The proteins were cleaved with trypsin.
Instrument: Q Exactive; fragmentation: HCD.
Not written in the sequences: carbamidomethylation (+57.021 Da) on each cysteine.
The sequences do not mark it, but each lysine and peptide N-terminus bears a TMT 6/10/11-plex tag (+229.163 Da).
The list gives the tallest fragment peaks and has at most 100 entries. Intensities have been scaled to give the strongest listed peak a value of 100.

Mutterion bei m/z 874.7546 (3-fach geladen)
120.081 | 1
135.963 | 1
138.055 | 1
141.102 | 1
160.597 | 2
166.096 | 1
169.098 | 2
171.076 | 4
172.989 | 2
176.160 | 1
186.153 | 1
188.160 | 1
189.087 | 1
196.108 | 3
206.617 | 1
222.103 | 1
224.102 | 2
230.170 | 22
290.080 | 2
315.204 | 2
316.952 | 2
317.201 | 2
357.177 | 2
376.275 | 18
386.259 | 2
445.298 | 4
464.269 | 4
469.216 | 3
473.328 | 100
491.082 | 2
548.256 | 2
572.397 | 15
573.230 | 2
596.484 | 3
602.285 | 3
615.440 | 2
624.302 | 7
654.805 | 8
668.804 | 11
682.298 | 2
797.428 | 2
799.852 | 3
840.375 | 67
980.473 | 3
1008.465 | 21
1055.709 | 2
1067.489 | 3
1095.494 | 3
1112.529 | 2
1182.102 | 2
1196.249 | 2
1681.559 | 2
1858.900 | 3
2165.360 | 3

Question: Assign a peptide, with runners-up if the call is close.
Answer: SFCTDPASM(+15.99)ASFDCEVVPK [very likely]

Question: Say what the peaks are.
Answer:
mz,ion
376.275,y1
473.328,y2
572.397,y3
317.201,b1
464.269,b2
624.302,b3
840.375,b5
1008.465,b7
1095.494,b8
980.473,a7
141.102,int PA-28
169.098,int PA
290.080,int CE
120.081,Imm-F
230.170,intact tag

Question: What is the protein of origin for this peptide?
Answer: Receptor-type tyrosine-protein phosphatase eta (PTPRJ, Q12913), residues 714 to 732.